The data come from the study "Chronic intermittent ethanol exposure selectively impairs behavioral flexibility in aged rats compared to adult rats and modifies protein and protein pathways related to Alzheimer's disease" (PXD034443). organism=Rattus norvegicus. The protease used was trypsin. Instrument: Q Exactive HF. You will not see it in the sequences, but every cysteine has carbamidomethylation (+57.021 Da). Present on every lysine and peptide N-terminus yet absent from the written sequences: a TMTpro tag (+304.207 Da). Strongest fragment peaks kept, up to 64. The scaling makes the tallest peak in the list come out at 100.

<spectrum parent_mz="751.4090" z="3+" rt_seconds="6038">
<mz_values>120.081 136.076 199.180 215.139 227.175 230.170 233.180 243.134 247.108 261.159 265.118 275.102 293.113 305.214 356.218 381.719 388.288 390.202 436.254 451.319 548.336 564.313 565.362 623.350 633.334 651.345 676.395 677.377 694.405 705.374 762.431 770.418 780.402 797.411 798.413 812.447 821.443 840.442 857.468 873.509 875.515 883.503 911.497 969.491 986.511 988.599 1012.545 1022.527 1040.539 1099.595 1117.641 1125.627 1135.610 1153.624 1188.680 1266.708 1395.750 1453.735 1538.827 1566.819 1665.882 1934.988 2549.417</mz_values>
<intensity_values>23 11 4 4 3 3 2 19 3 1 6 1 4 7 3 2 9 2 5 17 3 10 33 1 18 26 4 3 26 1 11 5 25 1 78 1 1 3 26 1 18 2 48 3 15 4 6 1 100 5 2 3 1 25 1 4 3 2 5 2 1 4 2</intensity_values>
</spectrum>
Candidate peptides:
#1 MQSFLELLEYENK, almost certain, 99%
Mods: only the fixed ones; Formula: C90[13C]14H164N18[15N]4O30S; Theoretical neutral mass: 2251.2056 Da; Precursor mass error: -0.2 ppm; Explained intensity: 88%; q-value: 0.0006; Protein's organism: Rattus norvegicus; Measured neutral mass: 2251.205 Da; Termini: one end was not made by the enzyme
Peak identities: 451.32: y1, 565.36: y2, 694.41: y3, 857.47: y4, 986.51: y5, 1099.60: y6, 436.25: b1, 564.31: b2, 651.35: b3, 798.41: b4, 911.50: b5, 1040.54: b6, 1153.62: b7, 1266.71: b8, 1395.75: b9, 548.34: y2-NH3, 676.40: y3-H2O, 677.38: y3-NH3, 840.44: y4-NH3, 969.49: y5-NH3, 633.33: b3-H2O, 780.40: b4-H2O, 1022.53: b6-H2O, 1135.61: b7-H2O, 623.35: a3, 770.42: a4, 883.50: a5, 1012.55: a6, 1125.63: a7, 199.18: LL-CO internal, 215.14: LE-CO internal, 227.18: LL internal, 243.13: LE internal, 261.16: FL internal, 265.12: EY-CO internal, 275.10: EY-H2O internal, 293.11: EY internal, 356.22: LEL internal, 390.20: FLE internal, 120.08: imm(F), 136.08: imm(Y), 305.21: tag ion